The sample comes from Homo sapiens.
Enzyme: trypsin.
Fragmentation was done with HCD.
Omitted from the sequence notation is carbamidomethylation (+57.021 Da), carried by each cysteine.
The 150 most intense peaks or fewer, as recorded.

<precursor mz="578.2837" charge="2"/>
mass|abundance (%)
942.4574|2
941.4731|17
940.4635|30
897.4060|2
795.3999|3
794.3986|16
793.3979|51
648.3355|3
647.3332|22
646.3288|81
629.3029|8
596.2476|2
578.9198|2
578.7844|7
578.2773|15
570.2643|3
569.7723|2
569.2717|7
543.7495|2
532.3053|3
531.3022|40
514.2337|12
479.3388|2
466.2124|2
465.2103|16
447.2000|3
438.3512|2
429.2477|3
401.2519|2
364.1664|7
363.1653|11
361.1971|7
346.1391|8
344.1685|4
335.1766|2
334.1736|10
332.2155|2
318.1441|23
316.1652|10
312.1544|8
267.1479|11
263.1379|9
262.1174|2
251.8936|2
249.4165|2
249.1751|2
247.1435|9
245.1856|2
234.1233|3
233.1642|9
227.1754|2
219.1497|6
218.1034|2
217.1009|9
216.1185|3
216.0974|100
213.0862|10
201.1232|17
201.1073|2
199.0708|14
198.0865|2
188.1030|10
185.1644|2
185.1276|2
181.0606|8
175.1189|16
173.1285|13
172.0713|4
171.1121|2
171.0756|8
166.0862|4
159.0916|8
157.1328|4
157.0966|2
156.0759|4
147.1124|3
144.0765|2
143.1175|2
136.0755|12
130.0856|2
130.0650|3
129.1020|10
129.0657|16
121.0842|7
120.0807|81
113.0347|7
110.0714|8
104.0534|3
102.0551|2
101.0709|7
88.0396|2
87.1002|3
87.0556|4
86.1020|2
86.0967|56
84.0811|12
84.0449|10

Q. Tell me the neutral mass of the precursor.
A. The m/z less the proton mass (1.00728), all multiplied by 2, is 1154.553 Da.

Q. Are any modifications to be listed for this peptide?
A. Affirmative: deamidation on N5.

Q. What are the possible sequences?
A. TNFFN[Deamidated]GIWR
Confidence: 0.99

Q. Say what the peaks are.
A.
216.0974 b2
120.0807 Imm-F
646.3288 y5
86.0967 Imm-L/I
793.3979 y6
531.3022 y4
940.4635 y7
647.3332 y5 M+1
941.4731 y7 M+1
794.3986 y6 M+1
175.1189 y1
578.2773 precursor^2
199.0708 b2-17
363.1653 b3
188.1030 a2
217.1009 b2 M+1
159.0916 Imm-W
629.3029 y5-17
346.1391 b3-17
569.2717 precursor-18^2
361.1971 y2
121.0842 Imm-F M+1
578.7844 precursor^2 M+1
344.1685 y2-17
87.0556 Imm-N
532.3053 y4 M+1
795.3999 y6 M+2
648.3355 y5 M+2
87.1002 Imm-L/I M+1
234.1233 internal NF-28
171.1121 internal GI
569.7723 precursor-18^2 M+1
198.0865 b2-18
262.1174 internal NF
143.1175 internal GI-28
218.1034 b2 M+2

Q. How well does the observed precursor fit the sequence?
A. The mass error is +1.7 ppm, as the calculated m/z is 578.2827.

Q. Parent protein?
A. Calcineurin-binding protein cabin-1 (CABIN1, Q9Y6J0), residues 1578 to 1586.

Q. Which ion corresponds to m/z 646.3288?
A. m/z 646.3288 corresponds to y5, i.e. the last 5 residues (NGIWR), charge 1+.

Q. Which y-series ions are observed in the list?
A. y1, y2, y4, y5, y6 and y7.